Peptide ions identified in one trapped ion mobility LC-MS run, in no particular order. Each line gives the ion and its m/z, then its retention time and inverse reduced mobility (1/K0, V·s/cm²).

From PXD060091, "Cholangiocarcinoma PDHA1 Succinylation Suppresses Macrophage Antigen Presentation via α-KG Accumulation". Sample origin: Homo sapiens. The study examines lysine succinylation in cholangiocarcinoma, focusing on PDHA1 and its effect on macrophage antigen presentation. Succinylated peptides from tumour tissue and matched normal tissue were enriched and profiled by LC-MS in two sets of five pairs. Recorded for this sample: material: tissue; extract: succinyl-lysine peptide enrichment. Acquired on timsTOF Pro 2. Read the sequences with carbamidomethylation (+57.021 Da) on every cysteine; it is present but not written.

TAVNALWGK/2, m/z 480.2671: 26.0 min, 1/K0 0.804
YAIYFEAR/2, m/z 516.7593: 30.7 min, 1/K0 0.860
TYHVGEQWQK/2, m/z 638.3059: 12.2 min, 1/K0 0.921
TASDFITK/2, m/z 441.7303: 14.4 min, 1/K0 0.785
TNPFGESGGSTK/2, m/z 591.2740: 10.4 min, 1/K0 0.870
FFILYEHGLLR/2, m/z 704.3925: 46.0 min, 1/K0 1.012
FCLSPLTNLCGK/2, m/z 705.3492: 43.5 min, 1/K0 0.985
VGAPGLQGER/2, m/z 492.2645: 7.3 min, 1/K0 0.815
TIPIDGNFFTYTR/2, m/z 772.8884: 46.8 min, 1/K0 1.026
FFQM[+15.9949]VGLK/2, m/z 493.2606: 27.5 min, 1/K0 0.859
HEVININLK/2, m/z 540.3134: 22.8 min, 1/K0 0.881
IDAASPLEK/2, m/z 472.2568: 15.7 min, 1/K0 0.800
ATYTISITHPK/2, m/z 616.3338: 18.6 min, 1/K0 0.939
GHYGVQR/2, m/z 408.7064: 4.7 min, 1/K0 0.767
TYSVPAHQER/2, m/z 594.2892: 6.7 min, 1/K0 0.915
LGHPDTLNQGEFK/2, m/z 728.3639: 15.8 min, 1/K0 0.990